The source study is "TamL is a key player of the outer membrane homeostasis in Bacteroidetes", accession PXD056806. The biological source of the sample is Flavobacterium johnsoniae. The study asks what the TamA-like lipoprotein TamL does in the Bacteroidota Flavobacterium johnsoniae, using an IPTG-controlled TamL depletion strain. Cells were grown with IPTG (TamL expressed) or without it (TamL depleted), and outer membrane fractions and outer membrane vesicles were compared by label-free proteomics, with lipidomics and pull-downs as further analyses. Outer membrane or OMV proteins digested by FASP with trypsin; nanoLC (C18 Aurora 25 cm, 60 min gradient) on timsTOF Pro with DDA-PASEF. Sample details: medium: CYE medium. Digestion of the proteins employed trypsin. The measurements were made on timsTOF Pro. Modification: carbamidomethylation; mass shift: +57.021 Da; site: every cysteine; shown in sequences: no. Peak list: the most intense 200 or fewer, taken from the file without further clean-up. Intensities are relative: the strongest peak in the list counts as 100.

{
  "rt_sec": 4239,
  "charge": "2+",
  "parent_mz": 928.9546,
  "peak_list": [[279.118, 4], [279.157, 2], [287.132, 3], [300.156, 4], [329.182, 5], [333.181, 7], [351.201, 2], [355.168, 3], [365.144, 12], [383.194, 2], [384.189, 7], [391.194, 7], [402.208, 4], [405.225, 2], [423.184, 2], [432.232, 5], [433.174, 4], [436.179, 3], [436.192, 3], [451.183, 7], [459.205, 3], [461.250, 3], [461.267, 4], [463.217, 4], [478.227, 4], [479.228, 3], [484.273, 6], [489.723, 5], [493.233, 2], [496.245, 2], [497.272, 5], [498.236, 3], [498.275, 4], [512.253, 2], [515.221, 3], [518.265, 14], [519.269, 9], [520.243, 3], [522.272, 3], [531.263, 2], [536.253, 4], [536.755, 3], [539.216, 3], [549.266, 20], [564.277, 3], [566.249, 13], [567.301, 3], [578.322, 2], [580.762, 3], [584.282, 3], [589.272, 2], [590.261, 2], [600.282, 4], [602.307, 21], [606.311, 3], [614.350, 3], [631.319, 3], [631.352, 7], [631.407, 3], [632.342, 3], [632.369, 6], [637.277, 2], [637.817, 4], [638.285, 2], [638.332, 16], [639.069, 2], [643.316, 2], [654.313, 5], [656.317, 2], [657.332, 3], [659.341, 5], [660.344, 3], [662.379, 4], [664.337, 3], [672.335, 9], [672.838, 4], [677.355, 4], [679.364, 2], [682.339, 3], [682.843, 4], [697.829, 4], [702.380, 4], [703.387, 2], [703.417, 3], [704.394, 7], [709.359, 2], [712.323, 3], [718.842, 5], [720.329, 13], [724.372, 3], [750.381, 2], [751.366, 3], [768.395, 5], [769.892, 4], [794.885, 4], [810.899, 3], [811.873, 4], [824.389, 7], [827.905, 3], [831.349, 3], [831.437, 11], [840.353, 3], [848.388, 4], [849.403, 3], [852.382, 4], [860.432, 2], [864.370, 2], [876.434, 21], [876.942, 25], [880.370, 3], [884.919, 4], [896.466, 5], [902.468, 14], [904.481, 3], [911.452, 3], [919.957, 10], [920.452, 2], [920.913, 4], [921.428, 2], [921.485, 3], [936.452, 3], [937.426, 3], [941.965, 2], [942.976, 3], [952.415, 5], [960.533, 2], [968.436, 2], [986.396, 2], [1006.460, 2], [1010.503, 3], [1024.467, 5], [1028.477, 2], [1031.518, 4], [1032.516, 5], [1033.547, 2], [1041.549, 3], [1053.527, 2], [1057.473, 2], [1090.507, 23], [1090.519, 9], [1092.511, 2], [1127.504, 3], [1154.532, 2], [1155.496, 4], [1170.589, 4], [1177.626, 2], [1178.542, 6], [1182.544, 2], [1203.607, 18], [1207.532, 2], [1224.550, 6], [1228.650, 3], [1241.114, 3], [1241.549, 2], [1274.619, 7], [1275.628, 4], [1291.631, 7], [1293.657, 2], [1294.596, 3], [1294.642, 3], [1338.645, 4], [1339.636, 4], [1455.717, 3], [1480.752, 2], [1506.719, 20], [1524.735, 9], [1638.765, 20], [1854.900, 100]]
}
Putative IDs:
1. RSSPEYQELLASYNIS (confident, 99%)
PTMs: none
Intensity explained: 28%
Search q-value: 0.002
Protein: NADH-quinone oxidoreductase subunit B (nuoB, A5FKI9)
Position in protein: 167-182
Organism: Flavobacterium johnsoniae
Order not fixed by the main ion series: R1-Y6, E8-L9
Fragment ions: 333.18 y3, 365.14 internal SYN, 478.23 y4-H2O, 496.25 y4, 566.25 y5-NH3, 602.31 b10++, 637.28 y6-NH3, 637.82 b11++, 654.31 y6, 672.34 b12-H2O++, 672.84 b12-H2O++ isotope, 720.33 b6, 750.38 y7-NH3, 810.90 b14-H2O++, 831.35 b7-NH3, 848.39 b7, 876.43 b15++, 876.94 b15++ isotope, 919.96 precursor-H2O++, 920.45 precursor-H2O++ isotope, 1090.52 b9, 1203.61 b10, 1274.62 b11, 1275.63 b11 isotope, 1506.72 b13-H2O, 1524.74 b13, 1638.77 b14
Probable second peptide in the scan: LADTYLM[Oxidation]EAEALGGTGAR, charge 2, m/z 927.95; its peaks: 300.16 b3, 461.25 y5, 518.27 y6, 631.35 y7, 677.36 b6, 824.39 b7, 831.44 y9, 902.47 y10, 1024.47 b9, 1031.52 y11, 1178.54 y12, 1224.55 b11, 1291.63 y13